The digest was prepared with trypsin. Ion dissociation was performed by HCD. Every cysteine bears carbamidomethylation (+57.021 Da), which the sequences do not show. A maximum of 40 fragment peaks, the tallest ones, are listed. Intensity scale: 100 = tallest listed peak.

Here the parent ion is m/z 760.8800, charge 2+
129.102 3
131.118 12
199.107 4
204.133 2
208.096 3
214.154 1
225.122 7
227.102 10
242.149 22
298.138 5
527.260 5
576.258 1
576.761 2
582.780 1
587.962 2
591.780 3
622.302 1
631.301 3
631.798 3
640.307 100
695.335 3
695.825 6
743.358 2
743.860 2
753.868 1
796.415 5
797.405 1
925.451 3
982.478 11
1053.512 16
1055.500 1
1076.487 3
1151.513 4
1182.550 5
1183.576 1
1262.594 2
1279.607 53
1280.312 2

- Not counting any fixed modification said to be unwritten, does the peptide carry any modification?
  None.

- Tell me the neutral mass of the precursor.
  Multiplying (m/z − 1.00728) by 2 gives a neutral mass of 1519.745 Da.

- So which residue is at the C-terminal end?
  K (lysine).

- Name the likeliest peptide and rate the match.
  1. LQPEAGESMRAFGK: 0.99

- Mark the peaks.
  129.102 -> y1-H2O, 199.107 -> PE-CO internal, 204.133 -> y2, 214.154 -> a2, 225.122 -> b2-NH3, 227.102 -> PE internal, 242.149 -> b2, 298.138 -> PEA internal, 527.260 -> y10++, 582.780 -> y11-H2O++, 591.780 -> y11++, 631.301 -> y12-H2O++, 631.798 -> y12-NH3++, 640.307 -> y12++, 695.335 -> y13-H2O++, 695.825 -> y13-NH3++, 796.415 -> y7, 925.451 -> y8, 982.478 -> y9, 1053.512 -> y10, 1182.550 -> y11, 1279.607 -> y12

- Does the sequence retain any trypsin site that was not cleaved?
  Missed after R10; count 1.

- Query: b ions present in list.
  b2.

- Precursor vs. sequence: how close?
  The mass error is +0.1 ppm, as the calculated m/z is 760.8799.

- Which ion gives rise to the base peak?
  m/z 640.307, ion y12++, the last 12 residues (PEAGESMRAFGK), charge 2+.